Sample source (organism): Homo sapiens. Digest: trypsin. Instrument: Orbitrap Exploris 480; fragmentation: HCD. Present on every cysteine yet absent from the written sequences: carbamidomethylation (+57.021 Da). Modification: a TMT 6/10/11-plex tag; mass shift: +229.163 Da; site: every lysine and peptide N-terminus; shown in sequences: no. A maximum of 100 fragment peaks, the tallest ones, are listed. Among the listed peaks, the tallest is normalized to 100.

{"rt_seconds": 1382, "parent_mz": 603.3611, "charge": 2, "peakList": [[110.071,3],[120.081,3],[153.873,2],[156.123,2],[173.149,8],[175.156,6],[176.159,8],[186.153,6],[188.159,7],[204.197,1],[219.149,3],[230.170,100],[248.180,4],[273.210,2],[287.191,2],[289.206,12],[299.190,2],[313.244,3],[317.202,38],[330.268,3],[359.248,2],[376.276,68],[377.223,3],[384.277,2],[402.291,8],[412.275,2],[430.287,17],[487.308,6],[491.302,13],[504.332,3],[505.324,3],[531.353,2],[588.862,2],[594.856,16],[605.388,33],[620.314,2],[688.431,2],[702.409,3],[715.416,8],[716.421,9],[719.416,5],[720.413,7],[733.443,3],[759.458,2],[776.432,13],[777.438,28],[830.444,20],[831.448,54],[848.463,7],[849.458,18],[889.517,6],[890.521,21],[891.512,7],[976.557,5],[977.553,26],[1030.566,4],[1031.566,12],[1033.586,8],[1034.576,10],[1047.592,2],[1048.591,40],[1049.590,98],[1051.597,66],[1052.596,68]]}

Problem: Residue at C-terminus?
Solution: It is lysine (K).

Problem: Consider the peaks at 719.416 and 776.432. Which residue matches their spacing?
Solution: The residue mass of glycine (G) is 57.021, which matches the gap of 57.016.

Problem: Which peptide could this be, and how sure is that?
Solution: SLGDIDK
Conf.: strong

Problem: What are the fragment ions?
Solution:
mz,ion
230.170,intact tag
376.276,y1
317.202,b1
830.444,b6
430.287,b2
776.432,y5
491.302,y2
289.206,a1
402.291,a2
715.416,b5
889.517,y6
487.308,b3
719.416,y4
359.248,y1-17
412.275,b2-18

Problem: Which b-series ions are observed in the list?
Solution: b1, b2, b3, b5 and b6.